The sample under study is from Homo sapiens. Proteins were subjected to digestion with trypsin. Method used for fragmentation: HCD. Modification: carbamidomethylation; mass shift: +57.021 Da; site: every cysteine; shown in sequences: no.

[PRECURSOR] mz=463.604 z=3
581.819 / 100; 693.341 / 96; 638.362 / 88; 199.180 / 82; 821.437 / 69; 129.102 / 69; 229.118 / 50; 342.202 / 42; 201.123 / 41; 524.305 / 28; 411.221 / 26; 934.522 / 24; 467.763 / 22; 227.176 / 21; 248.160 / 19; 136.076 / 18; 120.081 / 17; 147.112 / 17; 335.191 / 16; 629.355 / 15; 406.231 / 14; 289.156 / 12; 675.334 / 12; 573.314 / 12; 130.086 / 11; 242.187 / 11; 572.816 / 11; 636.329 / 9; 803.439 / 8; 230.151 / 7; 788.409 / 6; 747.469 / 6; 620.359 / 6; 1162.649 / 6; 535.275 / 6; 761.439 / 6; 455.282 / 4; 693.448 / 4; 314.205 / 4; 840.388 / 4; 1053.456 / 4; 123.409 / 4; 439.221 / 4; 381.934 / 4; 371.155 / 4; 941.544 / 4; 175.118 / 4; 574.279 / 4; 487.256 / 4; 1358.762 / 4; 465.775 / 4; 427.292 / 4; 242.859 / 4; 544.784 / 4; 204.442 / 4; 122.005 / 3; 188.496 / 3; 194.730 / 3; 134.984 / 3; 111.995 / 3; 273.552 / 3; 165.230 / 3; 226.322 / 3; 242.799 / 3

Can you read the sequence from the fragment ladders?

The neutral mass is 1387.790 Da for the 3+ precursor at m/z 463.604.

We read the y series from the C-terminus, starting from water plus a proton (19.018):
y1 147.112: +128.094 = K
y2 248.160: +101.048 = T
y3 335.191: +87.031 = S
y4 406.231: +71.040 = A
y5 535.275: +129.044 = E
y6 636.329: +101.054 = T
y7 693.341: +57.012 = G
y8 821.437: +128.096 = K
y9 934.522: +113.085 = L/I
Delta mass, final y ion to intact peptide (MH+): 454.28 = a gap, not read here

The b series is read from the N-terminus and starts from a proton (1.007):
b2 227.176: +226.169 = maybe L/I + L/I
b3 342.202: +115.026 = D
b4 455.282: +113.080 = L/I

Partial sequence: (226.169 Da)DLLKGTEASTK. Each L may be isoleucine.

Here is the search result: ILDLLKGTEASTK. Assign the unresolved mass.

226.169 Da is IL, whose residues add up to 226.168.
Peptide mass: 1387.792 Da (calculated).

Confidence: confident, 99%
Interpreted peaks: 129.10: y1-H2O | 130.09: y1-NH3 | 147.11: y1 | 199.18: a2 | 201.12: LD-CO internal | 227.18: b2 | 229.12: LD internal | 230.15: y2-H2O | 242.19: LK internal | 248.16: y2 | 314.21: a3 | 335.19: y3 | 342.20: b3 | 406.23: y4 | 411.22: y8++ | 427.29: a4 | 455.28: b4 | 467.76: y9++ | 524.31: y10++ | 535.28: y5 | 572.82: y11-H2O++ | 573.31: y11-NH3++ | 581.82: y11++ | 629.36: y12-H2O++ | 636.33: y6 | 638.36: y12++ | 675.33: y7-H2O | 693.34: y7 | 821.44: y8 | 934.52: y9